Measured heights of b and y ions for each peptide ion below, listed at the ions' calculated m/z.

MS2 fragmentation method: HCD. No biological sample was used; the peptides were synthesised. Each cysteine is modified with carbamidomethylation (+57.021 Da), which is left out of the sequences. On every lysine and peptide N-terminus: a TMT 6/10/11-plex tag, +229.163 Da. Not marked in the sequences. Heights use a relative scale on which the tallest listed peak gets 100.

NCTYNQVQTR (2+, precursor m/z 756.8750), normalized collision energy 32
175.119|89.99 y(1)+
276.167|20.00 y(2)+
344.213|58.98 b(1)+
404.225|11.00 y(3)+
503.294|11.00 y(4)+
504.244|29.00 b(2)+
605.291|41.99 b(3)+
631.352|14.00 y(5)+
745.395|27.00 y(6)+
768.355|66.02 b(4)+
882.398|54.00 b(5)+
908.458|37.01 y(7)+
1009.506|31.01 y(8)+
1010.456|100.00 b(6)+
1109.525|79.98 b(7)+
1169.537|64.99 y(9)+
1237.583|45.00 b(8)+

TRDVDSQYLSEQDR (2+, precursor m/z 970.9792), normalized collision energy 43
175.119|100.00 y(1)+
290.146|7.00 y(2)+
331.218|12.00 b(1)+
418.204|25.00 y(3)+
487.319|12.00 b(2)+
516.270|20.00 b(7)++
547.247|6.00 y(4)+
597.801|15.00 b(8)++
602.346|15.00 b(3)+
634.279|7.00 y(5)+
654.343|5.00 b(9)++
697.859|2.00 b(10)++
701.414|5.00 b(4)+
747.363|4.00 y(6)+
816.441|38.99 b(5)+
903.473|6.00 b(6)+
910.427|5.00 y(7)+
1031.532|7.00 b(7)+
1038.485|3.00 y(8)+
1125.517|21.00 y(9)+
1194.595|2.00 b(8)+
1339.612|5.00 y(11)+

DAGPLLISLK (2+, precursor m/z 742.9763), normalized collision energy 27
345.197|64.99 b(1)+
376.276|66.02 y(1)+
416.234|54.98 b(2)+
473.256|56.98 b(3)+
489.360|30.00 y(2)+
570.308|5.00 b(4)+
576.392|100.00 y(3)+
683.393|38.99 b(5)+
689.476|72.02 y(4)+
796.477|75.98 b(6)+
802.560|34.01 y(5)+
909.561|66.02 b(7)+
915.644|5.00 y(6)+
996.593|23.00 b(8)+
1012.697|45.00 y(7)+
1069.718|45.00 y(8)+
1109.677|18.99 b(9)+
1140.755|42.99 y(9)+

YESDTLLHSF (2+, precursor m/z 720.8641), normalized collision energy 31
166.086|2.00 y(1)+
253.118|3.00 y(2)+
390.177|29.00 y(3)+
393.234|4.00 b(1)+
503.261|3.00 y(4)+
522.276|4.00 b(2)+
594.809|23.00 b(8)++
609.308|2.00 b(3)+
616.345|1.00 y(5)+
638.325|23.00 b(9)++
717.393|2.00 y(6)+
724.335|27.00 b(4)+
825.383|42.99 b(5)+
938.467|83.98 b(6)+
1051.551|100.00 b(7)+